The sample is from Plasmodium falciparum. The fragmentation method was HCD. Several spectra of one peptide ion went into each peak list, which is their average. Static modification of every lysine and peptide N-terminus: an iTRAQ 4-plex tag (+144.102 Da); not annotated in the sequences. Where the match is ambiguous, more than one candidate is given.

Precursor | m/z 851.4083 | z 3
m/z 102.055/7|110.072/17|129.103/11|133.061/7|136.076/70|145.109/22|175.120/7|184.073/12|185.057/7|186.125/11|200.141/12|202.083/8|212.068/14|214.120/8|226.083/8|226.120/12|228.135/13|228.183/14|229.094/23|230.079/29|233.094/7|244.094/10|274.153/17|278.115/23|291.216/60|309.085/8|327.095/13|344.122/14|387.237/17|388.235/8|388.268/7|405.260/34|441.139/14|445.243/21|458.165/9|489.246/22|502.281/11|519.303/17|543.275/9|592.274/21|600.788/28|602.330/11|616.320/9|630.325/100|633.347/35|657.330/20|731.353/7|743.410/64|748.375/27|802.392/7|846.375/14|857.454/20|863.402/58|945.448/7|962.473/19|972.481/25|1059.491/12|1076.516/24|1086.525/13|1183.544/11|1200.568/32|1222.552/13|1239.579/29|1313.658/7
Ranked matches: {"EINEINDNNIYNVDDNNNK": "99%"}
Calculated monoisotopic mass: 2551.2030 Da | Backbone bonds with an ion: 17 of 18 | Stretches of unproven order: N3-E4
Explained peaks: 102.055 [E immonium], 136.076 [Y immonium], 145.109 [tag ion], 186.125 [int NV-CO], 200.141 [int IN-CO], 202.083 [int ND-CO], 214.120 [int NV], 226.083 [int NE-H2O], 228.135 [int IN], 229.094 [int NN], 230.079 [int ND], 244.094 [int NE], 274.153 [b1], 278.115 [int YN], 291.216 [y1], 344.122 [int NDN], 387.237 [b2], 388.235 [y2-NH3], 405.260 [y2], 458.165 [int NDNN], 502.281 [y3-NH3], 519.303 [y3], 602.330 [a4], 616.320 [y4-NH3], 630.325 [b4], 633.347 [y4], 731.353 [y5-NH3], 743.410 [b5], 748.375 [y5], 846.375 [y6-NH3], 857.454 [b6], 863.402 [y6], 945.448 [y7-NH3], 962.473 [y7], 972.481 [b7], 1059.491 [y8-NH3], 1076.516 [y8], 1086.525 [b8], 1183.544 [b9-NH3], 1200.568 [b9], 1222.552 [y9-NH3], 1239.579 [y9], 1313.658 [b10]